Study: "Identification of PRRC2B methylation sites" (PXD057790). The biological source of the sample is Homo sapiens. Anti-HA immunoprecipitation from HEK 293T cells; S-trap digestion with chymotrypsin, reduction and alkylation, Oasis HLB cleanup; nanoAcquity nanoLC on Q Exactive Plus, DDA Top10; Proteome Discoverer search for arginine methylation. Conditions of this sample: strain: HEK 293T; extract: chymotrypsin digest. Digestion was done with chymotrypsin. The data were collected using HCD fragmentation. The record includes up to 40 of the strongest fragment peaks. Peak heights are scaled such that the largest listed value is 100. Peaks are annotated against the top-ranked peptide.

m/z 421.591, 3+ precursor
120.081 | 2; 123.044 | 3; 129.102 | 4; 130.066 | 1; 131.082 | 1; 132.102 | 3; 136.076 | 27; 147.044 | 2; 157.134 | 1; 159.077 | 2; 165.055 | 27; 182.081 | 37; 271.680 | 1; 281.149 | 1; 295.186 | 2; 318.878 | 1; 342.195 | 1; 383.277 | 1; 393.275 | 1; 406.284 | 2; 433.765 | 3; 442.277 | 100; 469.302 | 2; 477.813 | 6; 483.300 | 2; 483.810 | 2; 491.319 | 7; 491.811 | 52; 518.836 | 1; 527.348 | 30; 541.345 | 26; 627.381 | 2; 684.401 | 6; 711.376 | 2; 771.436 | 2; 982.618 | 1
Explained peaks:
| m/z | ion |
|---|---|
| 442.277 | b7++ |
| 491.811 | b8++ |
| 182.081 | y1+ |
| 136.076 | imm Y |
| 541.345 | b9++ |
| 433.765 | b7-NH3++ |
| 483.300 | b8-NH3++ |
| 281.149 | y2+ |
| 982.618 | b8+ |
| 383.277 | int RII |
| 271.680 | b4++ |
Hits:
#1 RKTRIIDVVY | very likely, 90%
PTMs: none | Molecular formula: C57H99N17O15 | Intensity explained: 69% | Bond coverage: 4 of 9 | Source protein: Small ribosomal subunit protein eS8 (RPS8, P62241) | Residues: 74-83 | Precursor neutral mass: 1261.751 Da | Order not fixed by the main ion series: R1-R4, I5-D7